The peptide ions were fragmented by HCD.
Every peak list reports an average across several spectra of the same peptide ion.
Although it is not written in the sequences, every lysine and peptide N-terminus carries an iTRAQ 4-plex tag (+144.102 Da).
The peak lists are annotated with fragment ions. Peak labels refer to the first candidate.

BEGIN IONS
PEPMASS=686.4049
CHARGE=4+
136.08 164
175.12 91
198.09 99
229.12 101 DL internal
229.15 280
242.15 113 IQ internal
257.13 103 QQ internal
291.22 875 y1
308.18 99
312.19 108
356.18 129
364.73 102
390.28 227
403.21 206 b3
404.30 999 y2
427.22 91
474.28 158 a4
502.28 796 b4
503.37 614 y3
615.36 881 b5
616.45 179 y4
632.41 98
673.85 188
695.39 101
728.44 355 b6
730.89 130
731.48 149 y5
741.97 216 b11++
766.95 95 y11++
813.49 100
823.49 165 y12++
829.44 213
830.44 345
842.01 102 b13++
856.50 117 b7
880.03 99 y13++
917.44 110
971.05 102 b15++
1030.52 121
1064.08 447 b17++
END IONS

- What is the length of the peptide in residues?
  Number of residues: 21.

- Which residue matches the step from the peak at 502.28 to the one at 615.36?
  Peak-to-peak difference 113.08; matches leucine or isoleucine (L/I), residue mass 113.08.

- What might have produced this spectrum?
  GSNVLIQQLLKAEEEADLVIK, high, 99%

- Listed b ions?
  b3, b4, b5, b6, b7, b11, b13, b15 and b17.